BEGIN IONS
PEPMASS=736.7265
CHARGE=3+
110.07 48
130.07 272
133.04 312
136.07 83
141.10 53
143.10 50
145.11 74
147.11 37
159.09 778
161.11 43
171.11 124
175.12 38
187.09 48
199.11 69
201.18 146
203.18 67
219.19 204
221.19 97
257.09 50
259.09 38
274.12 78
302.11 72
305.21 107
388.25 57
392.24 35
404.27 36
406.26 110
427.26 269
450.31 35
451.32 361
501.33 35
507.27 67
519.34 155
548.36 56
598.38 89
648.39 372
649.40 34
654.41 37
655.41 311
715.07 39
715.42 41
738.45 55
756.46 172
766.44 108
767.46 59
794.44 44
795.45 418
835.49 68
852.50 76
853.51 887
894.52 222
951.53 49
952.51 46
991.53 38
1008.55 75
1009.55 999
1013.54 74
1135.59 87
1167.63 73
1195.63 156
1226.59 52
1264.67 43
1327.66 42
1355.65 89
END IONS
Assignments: 451.32 = y1 +K(itraq8) | 598.38 = y2 +F | 655.41 = y3 +G | 756.46 = y4 +T | 853.51 = y5 +P | 427.26 = y5++ | 1013.54 = y6 +C(cam) | 507.27 = y6++ | 406.26 = b1 +(itraq8)-T | 519.34 = b2 +I | 648.39 = b3 +Q(deam) | 795.45 = b4 +F | 894.52 = b5 +V | 1009.55 = b6 +D | 1195.63 = b7 +W | 1355.65 = b8 +C(cam) | 738.45 = y4-H2O | 835.49 = y5-H2O | 501.33 = b2-H2O | 991.53 = b6-H2O | 767.46 = a4 | 1167.63 = a7 | 1327.66 = a8 | 171.11 = int(PT-CO) | 199.11 = int(PT) | 274.12 = int(DW-CO) | 302.11 = int(DW) | 133.04 = imm(C(cam)) | 159.09 = imm(W)
Top hit: (itraq8)-TIQ(deam)FVDWC(cam)PTGFK(itraq8) (confidence 0.99)
Elemental formula: C89[13C]14H154N22[15N]2O27S
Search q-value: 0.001
Source protein: Tubulin alpha chain (Q5G916)
Position in protein: 340-352
Species: Phaeodactylum tricornutum
Residues the ladder does not order: none

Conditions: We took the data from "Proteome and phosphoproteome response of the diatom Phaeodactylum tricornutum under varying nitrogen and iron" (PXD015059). The sample comes from Phaeodactylum tricornutum. Sample details: material: cells. Peptides were produced with trypsin as the protease. These spectra were measured on LTQ Orbitrap Velos.